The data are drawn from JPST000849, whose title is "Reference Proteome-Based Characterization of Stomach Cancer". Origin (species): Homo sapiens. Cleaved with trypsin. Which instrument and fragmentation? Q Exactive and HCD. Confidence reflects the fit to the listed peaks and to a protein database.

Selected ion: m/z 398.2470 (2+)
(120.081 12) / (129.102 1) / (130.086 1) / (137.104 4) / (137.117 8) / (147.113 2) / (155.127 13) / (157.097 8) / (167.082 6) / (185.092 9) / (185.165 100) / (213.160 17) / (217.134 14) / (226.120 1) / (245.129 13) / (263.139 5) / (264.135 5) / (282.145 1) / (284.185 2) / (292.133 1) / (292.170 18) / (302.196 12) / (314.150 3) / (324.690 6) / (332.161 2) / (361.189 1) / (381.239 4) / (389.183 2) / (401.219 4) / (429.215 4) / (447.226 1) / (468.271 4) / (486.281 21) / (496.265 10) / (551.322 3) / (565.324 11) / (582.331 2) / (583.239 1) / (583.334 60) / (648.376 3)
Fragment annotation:
immonium F: 120.081
y(1)-H2O: 137.117
y(1): 155.127
int. PS-CO: 157.097
int. PS-H2O: 167.082
int. PS: 185.092
a(2): 185.165
b(2): 213.160
int. PF-CO: 217.134
int. PF: 245.129
int. PSP-H2O: 264.135
int. PSP: 282.145
y(2)-H2O: 284.185
y(5)^2: 292.170
y(2): 302.196
int. SPF-H2O: 314.150
int. SPF: 332.161
y(3)-H2O: 381.239
int. PSPF: 429.215
y(4)-H2O: 468.271
y(4): 486.281
y(5)-H2O: 565.324
y(5): 583.334
Best match: VIPSPFK[+8.0142] (confidence 0.95)
Mods: a heavy SILAC label on K7; Theoretical neutral mass: 794.4782 Da; Precursor error: +1.6 ppm; Intensity explained: 88%; Bonds covered: 4 of 6; Observed mass: 794.479 Da